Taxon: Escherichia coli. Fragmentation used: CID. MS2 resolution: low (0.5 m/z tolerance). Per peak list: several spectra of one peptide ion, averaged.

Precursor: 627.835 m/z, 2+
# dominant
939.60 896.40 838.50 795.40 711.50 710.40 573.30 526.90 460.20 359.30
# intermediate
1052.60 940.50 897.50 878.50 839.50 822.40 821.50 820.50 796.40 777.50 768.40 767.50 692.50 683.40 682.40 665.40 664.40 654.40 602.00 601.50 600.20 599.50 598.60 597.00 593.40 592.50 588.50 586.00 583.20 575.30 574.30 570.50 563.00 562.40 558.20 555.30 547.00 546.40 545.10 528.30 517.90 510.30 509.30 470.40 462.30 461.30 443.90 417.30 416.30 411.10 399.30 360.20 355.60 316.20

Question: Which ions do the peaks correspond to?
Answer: 316.20 [b3], 359.30 [y3], 360.20 [y3 M+1], 399.30 [b4-18], 460.20 [y4], 461.30 [y4 M+1], 470.40 [y8^2+], 526.90 [y9^2+], 528.30 [b5-17], 545.10 [b5], 555.30 [y5-18], 562.40 [y10^2+], 573.30 [y5], 574.30 [y5 M+1], 664.40 [b6-18], 682.40 [b6], 683.40 [b6 M+1], 710.40 [y6], 711.50 [y6 M+1], 777.50 [b7-18], 795.40 [b7], 796.40 [b7 M+1], 820.50 [y7-18], 821.50 [y7-17], 822.40 [y7-17 M+1], 838.50 [y7], 839.50 [y7 M+1], 878.50 [b8-18], 896.40 [b8], 897.50 [b8 M+1], 939.60 [y8], 940.50 [y8 M+1], 1052.60 [y9]

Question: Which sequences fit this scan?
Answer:
* MALTQHLTPSR, 99%